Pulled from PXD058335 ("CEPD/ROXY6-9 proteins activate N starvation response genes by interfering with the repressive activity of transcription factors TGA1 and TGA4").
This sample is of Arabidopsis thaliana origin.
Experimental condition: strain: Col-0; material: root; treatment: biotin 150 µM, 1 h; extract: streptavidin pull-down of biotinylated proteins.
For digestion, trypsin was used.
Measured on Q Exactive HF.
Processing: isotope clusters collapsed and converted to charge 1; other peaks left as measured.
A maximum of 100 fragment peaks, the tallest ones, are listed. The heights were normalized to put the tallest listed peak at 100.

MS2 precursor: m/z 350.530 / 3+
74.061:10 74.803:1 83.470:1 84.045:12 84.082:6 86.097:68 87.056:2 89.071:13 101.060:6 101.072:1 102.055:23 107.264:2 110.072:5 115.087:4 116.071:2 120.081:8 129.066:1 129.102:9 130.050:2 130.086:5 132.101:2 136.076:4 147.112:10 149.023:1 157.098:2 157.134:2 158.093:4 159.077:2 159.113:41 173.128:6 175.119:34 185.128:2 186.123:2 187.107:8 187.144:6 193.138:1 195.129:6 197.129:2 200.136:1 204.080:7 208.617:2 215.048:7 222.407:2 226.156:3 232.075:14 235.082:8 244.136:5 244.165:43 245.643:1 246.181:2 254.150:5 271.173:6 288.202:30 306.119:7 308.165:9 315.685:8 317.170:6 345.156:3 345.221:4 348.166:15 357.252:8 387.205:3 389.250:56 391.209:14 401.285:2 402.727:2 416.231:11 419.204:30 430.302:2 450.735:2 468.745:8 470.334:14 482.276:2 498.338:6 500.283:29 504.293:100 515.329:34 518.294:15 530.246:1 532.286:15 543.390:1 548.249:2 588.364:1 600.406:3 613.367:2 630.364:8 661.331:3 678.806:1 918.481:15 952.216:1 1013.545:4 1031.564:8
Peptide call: ID[-18.0106]HALETIR [0.85]
Modifications: dehydration on D2; Bond coverage: 7 of 8; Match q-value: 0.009; Residues the ladder does not order: D2-H3
Fragment assignments:
74.061  T immonium
84.045  E-H2O immonium
86.097  L/I immonium
102.055  E immonium
110.072  H immonium
158.093  y1-NH3
175.119  y1
186.123  y3-H2O++
195.129  y3++
271.173  y2-NH3
288.202  y2
306.119  internal-D[-18.0106]HA
348.166  b3
389.250  y3
391.209  a4
419.204  b4
468.745  y8++
500.283  y4-H2O
504.293  a5
518.294  y4
532.286  b5
613.367  y5-H2O
661.331  b6
918.481  y8-H2O